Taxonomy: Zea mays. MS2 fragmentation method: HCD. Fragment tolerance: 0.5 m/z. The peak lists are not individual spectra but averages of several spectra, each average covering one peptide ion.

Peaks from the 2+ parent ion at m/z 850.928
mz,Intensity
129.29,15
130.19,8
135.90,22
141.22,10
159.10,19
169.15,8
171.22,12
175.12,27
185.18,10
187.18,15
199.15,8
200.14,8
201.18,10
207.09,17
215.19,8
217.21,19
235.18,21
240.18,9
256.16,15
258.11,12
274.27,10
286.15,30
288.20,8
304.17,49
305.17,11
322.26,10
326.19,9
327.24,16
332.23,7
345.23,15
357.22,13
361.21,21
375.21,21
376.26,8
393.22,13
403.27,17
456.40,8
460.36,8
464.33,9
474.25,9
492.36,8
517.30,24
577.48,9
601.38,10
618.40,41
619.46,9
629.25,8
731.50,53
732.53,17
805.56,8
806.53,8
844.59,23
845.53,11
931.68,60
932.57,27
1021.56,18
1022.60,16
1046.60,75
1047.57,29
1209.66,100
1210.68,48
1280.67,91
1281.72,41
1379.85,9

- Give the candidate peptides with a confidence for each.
  FSSVAYDSIITGVGER
Chance of being right: 99%

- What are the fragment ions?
    175.12 y1+
  207.09 a2+
  217.21 b2-H2O+
  235.18 b2+
  304.17 y2+
  322.26 b3+
  361.21 y3+
  393.22 a4+
  403.27 b4-H2O+
  460.36 y4+
  464.33 a5+
  474.25 b5-H2O+
  492.36 b5+
  517.30 y5+
  601.38 y6-NH3+
  618.40 y6+
  619.46 y6+ isotope
  731.50 y7+
  732.53 y7+ isotope
  844.59 y8+
  845.53 y8+ isotope
  931.68 y9+
  932.57 y9+ isotope
  1046.60 y10+
  1047.57 y10+ isotope
  1209.66 y11+
  1210.68 y11+ isotope
  1280.67 y12+
  1281.72 y12+ isotope
  1379.85 y13+

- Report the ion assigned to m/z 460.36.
  m/z 460.36 is y4+: the last 4 residues (VGER), charge 1+.